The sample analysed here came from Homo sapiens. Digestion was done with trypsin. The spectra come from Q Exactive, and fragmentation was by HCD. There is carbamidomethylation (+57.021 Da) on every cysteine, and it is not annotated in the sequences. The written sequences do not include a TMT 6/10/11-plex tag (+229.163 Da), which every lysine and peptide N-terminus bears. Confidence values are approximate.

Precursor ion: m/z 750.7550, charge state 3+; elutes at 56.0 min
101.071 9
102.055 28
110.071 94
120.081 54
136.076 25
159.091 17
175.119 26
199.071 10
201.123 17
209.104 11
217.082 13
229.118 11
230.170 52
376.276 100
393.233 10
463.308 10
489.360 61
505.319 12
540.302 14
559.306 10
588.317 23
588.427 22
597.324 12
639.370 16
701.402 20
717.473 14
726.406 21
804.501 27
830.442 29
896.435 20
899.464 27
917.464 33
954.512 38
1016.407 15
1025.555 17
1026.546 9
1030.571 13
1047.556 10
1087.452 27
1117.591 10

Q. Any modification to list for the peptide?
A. No modification to report.

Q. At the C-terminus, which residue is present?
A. K = lysine.

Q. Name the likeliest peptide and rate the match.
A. {"QTELESLSSELSEVLK": "near certain"}

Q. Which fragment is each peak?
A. y1 (376.276), y2 (489.360), intact tag (230.170), b5 (830.442), imm E (102.055), b6-H2O (899.464), y5 (804.501), b3 (588.317), y3 (588.427), b4 (701.402), y4 (717.473), b8 (1117.591), imm Q (101.071)

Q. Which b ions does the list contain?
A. b3, b4, b5 and b8.

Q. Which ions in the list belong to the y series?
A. y1, y2, y3, y4 and y5.

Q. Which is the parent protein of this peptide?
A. Golgin subfamily A member 4 (GOLGA4, Q13439), residues 683 to 698.